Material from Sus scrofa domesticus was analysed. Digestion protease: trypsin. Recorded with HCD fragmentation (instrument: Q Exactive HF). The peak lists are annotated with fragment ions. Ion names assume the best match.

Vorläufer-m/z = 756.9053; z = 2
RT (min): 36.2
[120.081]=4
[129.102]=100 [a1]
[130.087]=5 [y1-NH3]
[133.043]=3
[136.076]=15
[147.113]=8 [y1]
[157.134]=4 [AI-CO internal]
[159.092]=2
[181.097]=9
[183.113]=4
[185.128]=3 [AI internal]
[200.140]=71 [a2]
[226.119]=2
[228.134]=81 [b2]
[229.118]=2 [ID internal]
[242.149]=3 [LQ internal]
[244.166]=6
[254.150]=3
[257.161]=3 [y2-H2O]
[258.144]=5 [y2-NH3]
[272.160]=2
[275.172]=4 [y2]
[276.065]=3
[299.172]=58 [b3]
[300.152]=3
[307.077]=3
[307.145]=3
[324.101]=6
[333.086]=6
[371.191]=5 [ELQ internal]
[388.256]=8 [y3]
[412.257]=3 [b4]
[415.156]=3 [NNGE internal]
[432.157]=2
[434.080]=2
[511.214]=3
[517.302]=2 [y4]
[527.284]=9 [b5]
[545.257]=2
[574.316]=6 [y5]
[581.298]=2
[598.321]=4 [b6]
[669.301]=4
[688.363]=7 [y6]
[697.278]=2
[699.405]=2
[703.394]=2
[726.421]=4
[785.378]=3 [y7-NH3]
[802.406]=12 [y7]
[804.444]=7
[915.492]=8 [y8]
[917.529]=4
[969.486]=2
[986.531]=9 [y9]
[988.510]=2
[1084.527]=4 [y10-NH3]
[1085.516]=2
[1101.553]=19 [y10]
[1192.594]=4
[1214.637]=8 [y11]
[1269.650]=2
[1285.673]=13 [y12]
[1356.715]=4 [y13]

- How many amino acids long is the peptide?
  Residue count: 14.

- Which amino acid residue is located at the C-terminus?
  Lysine, K.

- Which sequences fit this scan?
  1. (cam)-VAAIDALNNGELQK (fairly confident, 85%)

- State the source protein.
  Suppression of tumorigenicity 13 (Colon carcinoma) (Hsp70 interacting protein) (ST13, A0A0B8RVG5), residues 119 to 132.

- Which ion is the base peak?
  mz=129.102; ion=a1; description=the first residue (V), charge 1+, minus CO

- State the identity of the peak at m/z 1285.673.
  m/z 1285.673 is assigned as y12, that is, the last 12 residues (AIDALNNGELQK), charge 1+.